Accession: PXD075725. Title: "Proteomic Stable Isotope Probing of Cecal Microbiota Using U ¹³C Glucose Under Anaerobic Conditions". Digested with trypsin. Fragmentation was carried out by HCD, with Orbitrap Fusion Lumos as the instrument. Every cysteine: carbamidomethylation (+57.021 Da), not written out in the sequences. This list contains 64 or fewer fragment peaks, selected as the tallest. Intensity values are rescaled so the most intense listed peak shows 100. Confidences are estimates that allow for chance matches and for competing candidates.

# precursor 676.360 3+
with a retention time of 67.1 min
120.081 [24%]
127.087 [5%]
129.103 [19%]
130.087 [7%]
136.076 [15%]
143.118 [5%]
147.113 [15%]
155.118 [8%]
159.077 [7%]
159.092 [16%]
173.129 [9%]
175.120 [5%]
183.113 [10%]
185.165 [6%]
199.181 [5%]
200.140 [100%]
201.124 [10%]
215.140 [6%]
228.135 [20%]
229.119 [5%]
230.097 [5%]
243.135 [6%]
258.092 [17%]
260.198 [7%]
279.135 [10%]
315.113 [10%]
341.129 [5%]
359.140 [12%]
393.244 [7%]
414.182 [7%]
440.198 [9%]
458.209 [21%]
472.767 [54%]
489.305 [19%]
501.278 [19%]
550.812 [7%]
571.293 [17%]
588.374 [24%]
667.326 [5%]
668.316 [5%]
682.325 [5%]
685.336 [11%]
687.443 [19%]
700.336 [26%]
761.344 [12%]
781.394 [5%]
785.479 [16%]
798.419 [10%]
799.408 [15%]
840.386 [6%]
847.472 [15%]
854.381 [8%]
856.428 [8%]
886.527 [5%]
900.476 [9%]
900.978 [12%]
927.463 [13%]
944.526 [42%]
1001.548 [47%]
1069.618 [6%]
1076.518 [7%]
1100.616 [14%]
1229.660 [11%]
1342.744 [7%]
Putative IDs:
#1 NIPCTVIEVGPCVVTQIK: very likely
Mods: only the fixed ones
Calculated monoisotopic mass: 2026.0591 Da
Cleavages seen: 12 of 17
Order not shown by the fragments: N1-I2, P3-V6, T15-Q16
Ion assignments:
129.103: y1-H2O
130.087: y1-NH3
147.113: y1
173.129: int. TV-CO
183.113: int. TV-H2O
200.140: a2
201.124: int. TV
215.140: int. IE-CO
228.135: b2
229.119: int. EV
230.097: int. PC-CO
243.135: int. IE
258.092: int. PC
260.198: y2
315.113: int. GPC
341.129: int. PCT-H2O
359.140: int. PCT
414.182: int. VGPC
458.209: int. PCTV
472.767: y8++
489.305: y4
501.278: y9++
550.812: y10++
571.293: int. PCTVI
588.374: y5
667.326: b6-H2O
685.336: b6
687.443: y6
700.336: int. PCTVIE
781.394: b7-NH3
798.419: b7
847.472: y7
900.476: y16++
900.978: y16++ isotope
927.463: b8
944.526: y8
1001.548: y9
1100.616: y10
1229.660: y11
1342.744: y12